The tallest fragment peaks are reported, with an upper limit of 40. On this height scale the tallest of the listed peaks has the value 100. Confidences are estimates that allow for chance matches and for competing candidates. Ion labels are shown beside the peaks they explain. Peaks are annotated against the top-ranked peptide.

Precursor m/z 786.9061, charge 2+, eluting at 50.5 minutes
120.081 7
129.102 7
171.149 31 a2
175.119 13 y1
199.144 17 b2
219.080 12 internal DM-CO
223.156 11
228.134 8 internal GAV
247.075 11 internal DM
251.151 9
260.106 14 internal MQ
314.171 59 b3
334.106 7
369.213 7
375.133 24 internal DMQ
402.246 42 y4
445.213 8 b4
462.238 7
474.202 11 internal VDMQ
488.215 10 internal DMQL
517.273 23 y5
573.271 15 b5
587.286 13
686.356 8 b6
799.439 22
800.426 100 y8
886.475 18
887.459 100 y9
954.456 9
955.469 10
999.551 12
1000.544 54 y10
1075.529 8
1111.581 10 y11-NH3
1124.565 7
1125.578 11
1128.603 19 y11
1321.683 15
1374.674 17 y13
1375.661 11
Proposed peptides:
1. VVDMQLSPSVN[+0.9840]GAVR (almost certain)
Modified residues: deamidation on N11 | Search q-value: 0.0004 | From protein: Mammalian cell entry related domain protein (Pden_2315, A1B4G2) | Position in protein: 66-80 | Precursor neutral mass: 1571.798 Da | Residues the ladder does not order: P8-V10, G12-V14

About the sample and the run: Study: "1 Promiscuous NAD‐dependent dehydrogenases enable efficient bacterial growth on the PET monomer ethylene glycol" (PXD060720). Derived from Paracoccus denitrificans SD1. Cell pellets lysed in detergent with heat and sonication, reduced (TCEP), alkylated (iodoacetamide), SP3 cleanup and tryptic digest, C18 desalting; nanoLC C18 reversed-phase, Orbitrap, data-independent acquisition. The protease here was trypsin. Instrument and fragmentation method: Orbitrap Exploris 480, HCD.